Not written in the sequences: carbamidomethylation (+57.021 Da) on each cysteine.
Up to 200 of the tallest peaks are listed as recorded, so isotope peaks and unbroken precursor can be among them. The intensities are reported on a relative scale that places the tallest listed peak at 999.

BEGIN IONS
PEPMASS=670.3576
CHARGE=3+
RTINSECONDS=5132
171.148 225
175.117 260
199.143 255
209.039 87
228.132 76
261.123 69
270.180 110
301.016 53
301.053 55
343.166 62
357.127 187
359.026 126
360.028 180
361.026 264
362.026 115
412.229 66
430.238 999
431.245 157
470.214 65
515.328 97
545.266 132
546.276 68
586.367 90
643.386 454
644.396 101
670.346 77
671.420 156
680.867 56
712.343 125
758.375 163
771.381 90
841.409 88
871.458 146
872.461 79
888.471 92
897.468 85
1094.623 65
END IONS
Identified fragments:
y1 +R	175.117
y4 +PAS	430.238
y5 +D	545.266
y7 +NV	758.375
y8 +L	871.458
b2 +VV	199.143
b3 +A	270.180
b9	897.468
y4-H2O	412.229
a2	171.148
internal QV	228.132
y4 isotope	431.245
y8 isotope	872.461
Top hit: VVAVGDQVEAAVLNVDPASR
How sure: highly likely
PTMs: none | Formula: C86H145N25O30 | Theoretical neutral mass: 2008.0589 Da | Precursor mass error: -4.0 ppm | Observed mass: 2008.051 Da | Residues the ladder does not order: V4-E9, A10-V12, N14-V15, P17-S19

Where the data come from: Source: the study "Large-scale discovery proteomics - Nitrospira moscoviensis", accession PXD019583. The sample analysed here came from Nitrospira moscoviensis. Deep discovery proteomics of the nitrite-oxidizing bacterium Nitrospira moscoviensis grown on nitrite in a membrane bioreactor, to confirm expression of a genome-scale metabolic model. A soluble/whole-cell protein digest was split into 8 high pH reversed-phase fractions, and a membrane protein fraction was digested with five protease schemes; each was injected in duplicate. Digestion of the proteins employed trypsin. Data acquired on Q Exactive.